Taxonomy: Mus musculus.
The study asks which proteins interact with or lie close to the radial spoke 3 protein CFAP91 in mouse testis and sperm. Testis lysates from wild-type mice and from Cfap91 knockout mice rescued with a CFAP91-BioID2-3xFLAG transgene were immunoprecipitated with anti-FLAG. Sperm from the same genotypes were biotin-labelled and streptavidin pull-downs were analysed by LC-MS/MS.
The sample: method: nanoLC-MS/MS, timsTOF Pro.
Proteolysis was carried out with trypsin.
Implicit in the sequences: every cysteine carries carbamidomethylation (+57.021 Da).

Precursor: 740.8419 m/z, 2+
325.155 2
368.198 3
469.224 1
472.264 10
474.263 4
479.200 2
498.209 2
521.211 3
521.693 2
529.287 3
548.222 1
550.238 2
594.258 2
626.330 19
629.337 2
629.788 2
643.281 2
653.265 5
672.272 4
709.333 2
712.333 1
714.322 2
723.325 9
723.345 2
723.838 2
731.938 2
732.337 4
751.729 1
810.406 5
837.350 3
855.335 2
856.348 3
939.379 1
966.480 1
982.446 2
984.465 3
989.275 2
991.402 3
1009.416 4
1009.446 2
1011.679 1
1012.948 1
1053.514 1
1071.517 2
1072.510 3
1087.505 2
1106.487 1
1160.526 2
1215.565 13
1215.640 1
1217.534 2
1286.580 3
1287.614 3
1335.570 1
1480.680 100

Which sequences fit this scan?
GHAGSSSSPSPGPPMK (confidence 99%)

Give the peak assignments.
mz,ion
472.264,y4
479.200,b6-H2O
529.287,y5
626.330,y6
653.265,b8-H2O
712.333,y15++
732.337,prec-NH3++
810.406,y8
837.350,b10-H2O
966.480,y10-H2O
984.465,y10
1009.446,b12
1053.514,y11-H2O
1071.517,y11
1106.487,b13
1215.565,y13
1286.580,y14
1480.680,prec

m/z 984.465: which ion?
Ion: y10. m/z: 984.465. Corresponds to the last 10 residues (SSPSPGPPMK), charge 1+.

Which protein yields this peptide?
Nuclear transition protein 2 (Tnp2, P11378), residues 45 to 60.

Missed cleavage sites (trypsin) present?
It has none.